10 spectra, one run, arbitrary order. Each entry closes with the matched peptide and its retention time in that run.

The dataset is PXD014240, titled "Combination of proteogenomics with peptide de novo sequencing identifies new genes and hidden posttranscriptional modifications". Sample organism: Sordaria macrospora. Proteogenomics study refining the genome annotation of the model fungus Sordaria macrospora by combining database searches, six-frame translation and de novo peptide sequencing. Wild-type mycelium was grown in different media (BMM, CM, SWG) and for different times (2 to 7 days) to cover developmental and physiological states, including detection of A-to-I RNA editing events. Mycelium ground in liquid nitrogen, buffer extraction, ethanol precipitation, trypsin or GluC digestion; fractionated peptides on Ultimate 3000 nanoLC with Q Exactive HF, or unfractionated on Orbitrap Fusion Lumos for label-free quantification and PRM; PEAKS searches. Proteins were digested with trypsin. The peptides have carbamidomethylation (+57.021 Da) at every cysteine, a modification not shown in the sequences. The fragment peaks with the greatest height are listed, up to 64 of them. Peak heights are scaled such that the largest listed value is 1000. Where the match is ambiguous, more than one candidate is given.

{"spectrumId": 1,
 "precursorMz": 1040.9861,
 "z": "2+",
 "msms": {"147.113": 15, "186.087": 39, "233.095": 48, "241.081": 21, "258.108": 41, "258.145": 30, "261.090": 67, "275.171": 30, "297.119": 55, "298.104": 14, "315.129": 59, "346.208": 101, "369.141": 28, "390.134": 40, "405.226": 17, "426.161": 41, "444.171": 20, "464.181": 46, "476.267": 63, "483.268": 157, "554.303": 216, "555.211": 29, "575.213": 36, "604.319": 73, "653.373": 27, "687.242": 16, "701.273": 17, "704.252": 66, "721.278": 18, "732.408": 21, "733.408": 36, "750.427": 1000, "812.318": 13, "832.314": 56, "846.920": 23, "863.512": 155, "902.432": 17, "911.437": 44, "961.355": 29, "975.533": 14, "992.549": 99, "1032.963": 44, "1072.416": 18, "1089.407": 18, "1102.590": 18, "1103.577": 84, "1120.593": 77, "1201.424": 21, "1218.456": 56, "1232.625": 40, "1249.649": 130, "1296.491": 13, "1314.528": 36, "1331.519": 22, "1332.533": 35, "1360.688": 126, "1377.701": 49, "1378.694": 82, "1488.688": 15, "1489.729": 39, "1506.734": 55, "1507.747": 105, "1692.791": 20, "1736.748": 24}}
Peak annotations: y1 at 147.113; y2 at 275.171; y3 at 346.208; y4 at 483.268; y5 at 554.303; y6 at 653.373; y7 at 750.427; y8 at 863.512; y9 at 992.549; y10 at 1120.593; y11 at 1249.649; y12 at 1377.701; y13 at 1506.734; b2 at 261.090; b3 at 390.134; b5 at 575.213; b6 at 704.252; b7 at 832.314; b8 at 961.355; b9 at 1089.407; b10 at 1218.456; y2-NH3 at 258.145; y7-NH3 at 733.408; y9-NH3 at 975.533; y10-H2O at 1102.590; y10-NH3 at 1103.577; y11-NH3 at 1232.625; y12-NH3 at 1360.688; y13-NH3 at 1489.729; y16-NH3++ at 902.432; b10-NH3 at 1201.424; b11-NH3 at 1314.528; a2 at 233.095; internal-GQ at 186.087; internal-QE at 258.108; internal-EGQ-H2O at 297.119; internal-EGQ at 315.129; internal-PVAH at 405.226; internal-EEGQ at 444.171; internal-PVAHAQ at 604.319; y12 isotope at 1378.694
Best candidate: MEEGQEQEQEIPVAHAQK (firm)
RT (min): 23.3

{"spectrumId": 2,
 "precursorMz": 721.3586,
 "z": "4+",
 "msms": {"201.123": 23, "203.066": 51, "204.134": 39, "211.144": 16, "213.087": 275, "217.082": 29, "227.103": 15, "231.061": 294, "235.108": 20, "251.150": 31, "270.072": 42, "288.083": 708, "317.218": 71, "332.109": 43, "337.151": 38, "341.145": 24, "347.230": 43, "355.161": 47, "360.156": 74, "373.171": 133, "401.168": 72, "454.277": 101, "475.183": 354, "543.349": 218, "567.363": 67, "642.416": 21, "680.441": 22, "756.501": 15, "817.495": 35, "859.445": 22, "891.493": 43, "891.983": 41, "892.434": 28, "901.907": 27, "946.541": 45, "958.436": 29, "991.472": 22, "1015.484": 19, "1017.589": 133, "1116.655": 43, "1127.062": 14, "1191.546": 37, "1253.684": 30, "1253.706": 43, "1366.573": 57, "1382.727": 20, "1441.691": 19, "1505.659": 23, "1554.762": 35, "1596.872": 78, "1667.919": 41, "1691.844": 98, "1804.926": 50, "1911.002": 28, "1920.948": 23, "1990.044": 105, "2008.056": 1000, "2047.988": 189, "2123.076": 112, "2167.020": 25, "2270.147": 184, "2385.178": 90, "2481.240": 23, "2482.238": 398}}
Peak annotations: y2 at 204.134; y3 at 317.218; y4 at 454.277; y5 at 567.363; y6 at 680.441; y7 at 817.495; y8 at 946.541; y9 at 1017.589; y10 at 1116.655; y11 at 1253.706; y12 at 1382.727; y14 at 1596.872; y15 at 1667.919; y16++ at 891.493; y17 at 1911.002; y18 at 2008.056; y19 at 2123.076; y20 at 2270.147; y21 at 2385.178; y22 at 2482.238; b2 at 231.061; b3 at 288.083; b4 at 401.168; y18-H2O at 1990.044; y20-NH3++ at 1127.062; b3-H2O at 270.072; a2 at 203.066; a4 at 373.171; p++ at 1441.691; internal-LP at 211.144; internal-PD at 213.087; internal-PE at 227.103; internal-HI at 251.150; internal-PEN at 341.145; internal-PDF at 360.156; internal-PDFD at 475.183
Best candidate: DDGLPDFDPENATLEHVAEHIIHIGK (good)
RT (min): 85.1

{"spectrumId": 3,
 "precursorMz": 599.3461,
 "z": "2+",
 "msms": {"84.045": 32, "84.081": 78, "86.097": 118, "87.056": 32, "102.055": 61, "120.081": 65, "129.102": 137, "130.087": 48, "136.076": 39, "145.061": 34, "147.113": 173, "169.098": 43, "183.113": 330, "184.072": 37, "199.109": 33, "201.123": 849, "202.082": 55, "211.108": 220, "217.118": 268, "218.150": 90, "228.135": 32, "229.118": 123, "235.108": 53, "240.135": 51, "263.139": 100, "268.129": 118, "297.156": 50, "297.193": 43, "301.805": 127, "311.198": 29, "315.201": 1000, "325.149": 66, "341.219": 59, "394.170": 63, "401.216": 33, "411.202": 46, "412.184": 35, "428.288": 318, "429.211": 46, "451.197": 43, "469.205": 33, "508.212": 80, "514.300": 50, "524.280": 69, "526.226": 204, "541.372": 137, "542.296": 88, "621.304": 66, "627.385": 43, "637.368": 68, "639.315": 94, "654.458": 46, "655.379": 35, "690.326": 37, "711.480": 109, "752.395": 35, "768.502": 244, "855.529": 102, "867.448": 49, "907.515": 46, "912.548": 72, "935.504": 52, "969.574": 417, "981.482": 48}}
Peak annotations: y1 at 147.113; y2 at 218.150; y3 at 315.201; y4 at 428.288; y5 at 541.372; y6 at 654.458; y7 at 711.480; y8 at 768.502; y9 at 855.529; y10 at 912.548; y11 at 969.574; b2 at 229.118; y1-H2O at 129.102; y1-NH3 at 130.087; y3-H2O at 297.193; b2-H2O at 211.108; b3-H2O at 268.129; b4-H2O at 325.149; b5-H2O at 412.184; b6-H2O at 469.205; b7-H2O at 526.226; b8-H2O at 639.315; b9-H2O at 752.395; a1 at 102.055; a2 at 201.123; internal-GS at 145.061; internal-PA at 169.098; internal-GGS-H2O at 184.072; internal-GGS at 202.082; internal-GGL at 228.135; internal-GGLI at 341.219; E-H2O immonium at 84.045; K-NH3 immonium at 84.081; L/I immonium at 86.097
Best candidate: EVGGSGGLILPAK (firm)
RT (min): 43.8

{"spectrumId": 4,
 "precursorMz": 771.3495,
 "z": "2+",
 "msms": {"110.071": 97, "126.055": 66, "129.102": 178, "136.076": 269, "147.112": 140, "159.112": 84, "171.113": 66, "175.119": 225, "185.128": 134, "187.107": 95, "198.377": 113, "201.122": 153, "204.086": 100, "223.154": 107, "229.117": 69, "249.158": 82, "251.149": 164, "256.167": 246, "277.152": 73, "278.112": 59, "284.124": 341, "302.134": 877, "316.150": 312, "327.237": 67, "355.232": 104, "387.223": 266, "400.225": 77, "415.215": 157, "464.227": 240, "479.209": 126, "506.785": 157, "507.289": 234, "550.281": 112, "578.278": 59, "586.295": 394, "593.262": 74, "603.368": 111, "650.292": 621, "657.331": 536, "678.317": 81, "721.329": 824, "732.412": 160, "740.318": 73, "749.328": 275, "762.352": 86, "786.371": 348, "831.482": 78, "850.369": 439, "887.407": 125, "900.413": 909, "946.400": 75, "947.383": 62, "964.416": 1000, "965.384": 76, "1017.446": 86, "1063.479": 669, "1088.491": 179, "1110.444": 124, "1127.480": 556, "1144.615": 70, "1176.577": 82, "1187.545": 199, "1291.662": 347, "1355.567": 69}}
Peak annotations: y1 at 175.119; y4 at 464.227; y5 at 593.262; y6 at 650.292; y7 at 721.329; y8 at 850.369; y9 at 964.416; y10 at 1127.480; y12 at 1355.567; b2 at 187.107; b3 at 302.134; b4 at 415.215; b5 at 578.278; y6-CH4SO at 586.295; y7-CH4SO at 657.331; y8-CH4SO at 786.371; y9-CH4SO at 900.413; y9-H2O at 946.400; y9-NH3 at 947.383; y10-CH4SO at 1063.479; y10-NH3 at 1110.444; b3-H2O at 284.124; a2 at 159.112; a4 at 387.223; p-H2O++ at 762.352; internal-DL-CO at 201.122; internal-DL at 229.117; internal-LY-CO at 249.158; internal-LY at 277.152; internal-YN at 278.112; internal-SDL at 316.150; internal-SDLY at 479.209; Y immonium at 136.076
Best candidate: VSDLYNEAGEAAM[Oxidation]R (firm)
RT (min): 32.2

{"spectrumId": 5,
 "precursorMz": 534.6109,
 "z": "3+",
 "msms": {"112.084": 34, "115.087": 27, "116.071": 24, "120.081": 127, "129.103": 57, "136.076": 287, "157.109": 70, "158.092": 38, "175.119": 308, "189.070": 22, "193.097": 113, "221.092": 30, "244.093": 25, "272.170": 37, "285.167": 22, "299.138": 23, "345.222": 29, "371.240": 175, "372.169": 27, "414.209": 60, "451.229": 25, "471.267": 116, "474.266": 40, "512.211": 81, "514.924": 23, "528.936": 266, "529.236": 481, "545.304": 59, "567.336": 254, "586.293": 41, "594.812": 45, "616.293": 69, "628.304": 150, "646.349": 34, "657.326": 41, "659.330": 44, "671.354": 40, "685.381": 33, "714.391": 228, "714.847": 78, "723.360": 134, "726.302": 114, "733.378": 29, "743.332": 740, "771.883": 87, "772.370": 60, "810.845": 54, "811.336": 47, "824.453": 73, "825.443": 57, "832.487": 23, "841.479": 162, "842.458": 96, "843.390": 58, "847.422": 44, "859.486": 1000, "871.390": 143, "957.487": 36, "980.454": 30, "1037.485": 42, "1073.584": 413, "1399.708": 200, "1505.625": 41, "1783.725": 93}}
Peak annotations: y1 at 175.119; y3 at 371.240; y7 at 859.486; y9 at 1073.584; y10++ at 594.812; y11++ at 659.330; y12++ at 723.360; b2 at 285.167; b3 at 414.209; b4 at 529.236; b5 at 628.304; b6 at 743.332; b6++ at 372.169; b7 at 871.390; b10++ at 616.293; y1-H2O at 157.109; y1-NH3 at 158.092; y5-NH3 at 567.336; y7-NH3 at 842.458; y8-NH3 at 957.487; y10-NH3++ at 586.293; y12-NH3++ at 714.847; b4-NH3 at 512.211; b6-NH3 at 726.302; a7 at 843.390; p-NH3+++ at 528.936; internal-DQ at 244.093; F immonium at 120.081
Best candidate: RQEDVDQFGRPVR (firm)
RT (min): 14.1

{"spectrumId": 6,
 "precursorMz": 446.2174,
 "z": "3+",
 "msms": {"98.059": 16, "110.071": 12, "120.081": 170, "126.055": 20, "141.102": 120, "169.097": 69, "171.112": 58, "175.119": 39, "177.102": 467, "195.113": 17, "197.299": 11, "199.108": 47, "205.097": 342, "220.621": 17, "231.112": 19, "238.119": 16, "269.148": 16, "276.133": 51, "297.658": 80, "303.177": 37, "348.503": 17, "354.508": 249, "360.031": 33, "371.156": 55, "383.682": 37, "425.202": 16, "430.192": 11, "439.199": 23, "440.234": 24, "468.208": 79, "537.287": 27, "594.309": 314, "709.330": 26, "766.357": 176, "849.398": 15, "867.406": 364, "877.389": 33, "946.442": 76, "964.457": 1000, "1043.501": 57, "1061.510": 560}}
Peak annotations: y1 at 175.119; y2 at 303.177; y3 at 440.234; y3++ at 220.621; y4 at 537.287; y4++ at 269.148; y5 at 594.309; y5++ at 297.658; y6 at 709.330; y7 at 766.357; y7++ at 383.682; y8 at 867.406; y9 at 964.457; y10 at 1061.510; y10+++ at 354.508; b2 at 205.097; b3 at 276.133; y8-H2O at 849.398; y8-H2O++ at 425.202; y9-H2O at 946.442; y10-H2O at 1043.501; a2 at 177.102; internal-AP-CO at 141.102; internal-AP at 169.097; internal-PT-CO at 171.112; internal-PP at 195.113; internal-PT at 199.108; internal-PTGD at 371.156; internal-PPTGD at 468.208; H immonium at 110.071; F immonium at 120.081
Best candidate: GFAPPTGDGPHQR (firm)
RT (min): 15.3

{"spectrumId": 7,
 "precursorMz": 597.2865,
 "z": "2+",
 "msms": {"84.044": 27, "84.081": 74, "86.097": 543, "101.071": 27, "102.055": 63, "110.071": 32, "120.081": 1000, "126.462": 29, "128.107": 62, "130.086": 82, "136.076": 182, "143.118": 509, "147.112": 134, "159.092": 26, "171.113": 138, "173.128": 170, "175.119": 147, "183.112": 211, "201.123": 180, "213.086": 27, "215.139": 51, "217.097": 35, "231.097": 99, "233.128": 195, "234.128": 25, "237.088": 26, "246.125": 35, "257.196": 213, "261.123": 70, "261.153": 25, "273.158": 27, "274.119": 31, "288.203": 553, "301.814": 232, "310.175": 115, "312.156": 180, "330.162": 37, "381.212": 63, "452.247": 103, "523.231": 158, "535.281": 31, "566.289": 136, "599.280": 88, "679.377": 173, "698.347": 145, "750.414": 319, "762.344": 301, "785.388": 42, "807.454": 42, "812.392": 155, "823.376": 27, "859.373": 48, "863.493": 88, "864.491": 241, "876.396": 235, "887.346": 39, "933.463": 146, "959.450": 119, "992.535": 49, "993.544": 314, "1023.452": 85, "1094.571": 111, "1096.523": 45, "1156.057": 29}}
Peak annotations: y1 at 147.112; y2 at 310.175; y3 at 381.212; y4 at 452.247; y5 at 599.280; y6 at 762.344; y7 at 876.396; y8 at 1023.452; b2 at 171.113; y1-NH3 at 130.086; y5-CH4SO at 535.281; y6-CH4SO at 698.347; y7-CH4SO at 812.392; y7-NH3 at 859.373; y8-CH4SO at 959.450; a2 at 143.118; K-NH3 immonium at 84.081; L/I immonium at 86.097; F immonium at 120.081; Y immonium at 136.076
Best candidate: GLFNYM[Oxidation]AAYK (firm)
Likely also present: VTELALYDIR (2+), giving y1 at 175.119; b2 at 201.123; y2 at 288.203; b3 at 330.162; y4 at 566.289; y5 at 679.377; y6 at 750.414; y7 at 863.493; y8 at 992.535
RT (min): 57.3

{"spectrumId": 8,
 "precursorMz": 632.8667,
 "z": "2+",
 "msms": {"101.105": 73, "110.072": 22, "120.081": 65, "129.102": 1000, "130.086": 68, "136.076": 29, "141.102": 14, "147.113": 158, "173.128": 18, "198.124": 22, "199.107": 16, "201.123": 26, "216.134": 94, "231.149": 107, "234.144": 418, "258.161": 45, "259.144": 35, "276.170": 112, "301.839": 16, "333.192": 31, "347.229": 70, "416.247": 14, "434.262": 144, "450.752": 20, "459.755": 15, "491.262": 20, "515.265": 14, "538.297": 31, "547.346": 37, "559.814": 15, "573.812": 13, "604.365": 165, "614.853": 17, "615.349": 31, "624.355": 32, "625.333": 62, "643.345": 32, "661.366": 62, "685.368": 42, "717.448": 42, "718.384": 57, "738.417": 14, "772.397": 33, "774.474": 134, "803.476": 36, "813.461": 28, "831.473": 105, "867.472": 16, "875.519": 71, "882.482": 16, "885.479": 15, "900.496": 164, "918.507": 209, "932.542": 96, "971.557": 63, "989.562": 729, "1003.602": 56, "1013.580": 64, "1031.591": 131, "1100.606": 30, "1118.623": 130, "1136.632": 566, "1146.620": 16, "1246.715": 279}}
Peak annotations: y1 at 147.113; y2 at 234.144; y3 at 347.229; y4 at 434.262; y5 at 547.346; y6 at 604.365; y7 at 717.448; y8 at 774.474; y9 at 875.519; y10 at 932.542; y11 at 989.562; y12 at 1136.632; b2 at 276.170; b3 at 333.192; b5 at 491.262; b7 at 661.366; b8 at 718.384; b9 at 831.473; b10 at 918.507; b10++ at 459.755; b11 at 1031.591; b12 at 1118.623; b12++ at 559.814; y1-H2O at 129.102; y1-NH3 at 130.086; y2-H2O at 216.134; y11-H2O at 971.557; b2-H2O at 258.161; b2-NH3 at 259.144; b9-H2O at 813.461; b10-H2O at 900.496; b10-H2O++ at 450.752; b11-H2O at 1013.580; b12-H2O at 1100.606; a1 at 101.105; a9 at 803.476; p-NH3++ at 624.355; internal-LS-CO at 173.128; internal-LS at 201.123; F immonium at 120.081
Best candidate: KFGGTGLGLSISK (firm)
RT (min): 36.4

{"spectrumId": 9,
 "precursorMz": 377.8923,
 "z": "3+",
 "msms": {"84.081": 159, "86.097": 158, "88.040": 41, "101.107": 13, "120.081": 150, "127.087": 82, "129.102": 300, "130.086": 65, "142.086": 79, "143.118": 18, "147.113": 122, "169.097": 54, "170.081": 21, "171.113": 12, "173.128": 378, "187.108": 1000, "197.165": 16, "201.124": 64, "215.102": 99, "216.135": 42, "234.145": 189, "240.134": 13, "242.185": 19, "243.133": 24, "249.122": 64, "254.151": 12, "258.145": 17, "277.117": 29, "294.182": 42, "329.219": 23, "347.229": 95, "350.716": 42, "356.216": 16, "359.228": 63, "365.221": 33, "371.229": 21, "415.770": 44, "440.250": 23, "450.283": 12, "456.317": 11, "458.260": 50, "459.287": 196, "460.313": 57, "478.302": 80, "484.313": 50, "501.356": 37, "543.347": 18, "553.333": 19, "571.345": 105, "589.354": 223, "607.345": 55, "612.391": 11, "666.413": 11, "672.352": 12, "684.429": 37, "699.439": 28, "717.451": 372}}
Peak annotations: y1 at 147.113; y2 at 234.145; y3 at 347.229; y4 at 460.313; y5 at 589.354; y6 at 717.451; y6++ at 359.228; y7++ at 415.770; y8++ at 459.287; b2 at 215.102; b6 at 672.352; y1-H2O at 129.102; y1-NH3 at 130.086; y2-H2O at 216.135; y3-H2O at 329.219; y5-H2O at 571.345; y6-H2O at 699.439; y6-NH3++ at 350.716; y8-H2O++ at 450.283; a1 at 88.040; a2 at 187.108; internal-SL-CO at 173.128; internal-SL at 201.124; internal-KE-H2O at 240.134; internal-LK at 242.185; internal-EL at 243.133; internal-KE at 258.145; internal-ELL at 356.216; internal-LKE at 371.229; internal-SLKE at 458.260; internal-LKEL at 484.313; K-NH3 immonium at 84.081; L/I immonium at 86.097; K immonium at 101.107
Best candidate: DVSLKELLSK (firm)
RT (min): 53.0

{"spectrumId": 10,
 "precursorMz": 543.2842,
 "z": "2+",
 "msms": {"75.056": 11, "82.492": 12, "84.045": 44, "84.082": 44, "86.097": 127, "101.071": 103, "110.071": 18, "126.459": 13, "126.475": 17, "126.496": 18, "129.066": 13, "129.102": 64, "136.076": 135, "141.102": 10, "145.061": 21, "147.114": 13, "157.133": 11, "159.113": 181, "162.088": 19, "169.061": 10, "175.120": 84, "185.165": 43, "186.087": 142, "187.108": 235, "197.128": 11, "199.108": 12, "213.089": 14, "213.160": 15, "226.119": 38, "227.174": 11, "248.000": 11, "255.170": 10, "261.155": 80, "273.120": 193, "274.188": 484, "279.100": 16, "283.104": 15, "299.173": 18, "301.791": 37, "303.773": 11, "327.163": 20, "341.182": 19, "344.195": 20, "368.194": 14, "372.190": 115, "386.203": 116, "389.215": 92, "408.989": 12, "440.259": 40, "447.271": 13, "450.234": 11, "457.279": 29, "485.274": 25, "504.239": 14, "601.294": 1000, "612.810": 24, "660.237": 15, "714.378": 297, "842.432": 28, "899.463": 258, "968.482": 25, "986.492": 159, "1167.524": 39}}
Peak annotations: y1 at 175.120; y2 at 274.188; y3 at 389.215; y4 at 504.239; y5 at 601.294; y6 at 714.378; y7 at 842.432; y8 at 899.463; y8++ at 450.234; y9 at 986.492; b2 at 187.108; b4 at 372.190; b5 at 485.274; y9-H2O at 968.482; b3-H2O at 226.119; a2 at 159.113; a4 at 344.195; a5 at 457.279; internal-SG at 145.061; internal-GQ at 186.087; internal-PD at 213.089; internal-SGQ at 273.120; internal-GQL at 299.173; internal-SGQL at 386.203; Q-NH3 immonium at 84.045; L/I immonium at 86.097; Q immonium at 101.071
Best candidate: VSGQLPDDVR (firm)
RT (min): 23.6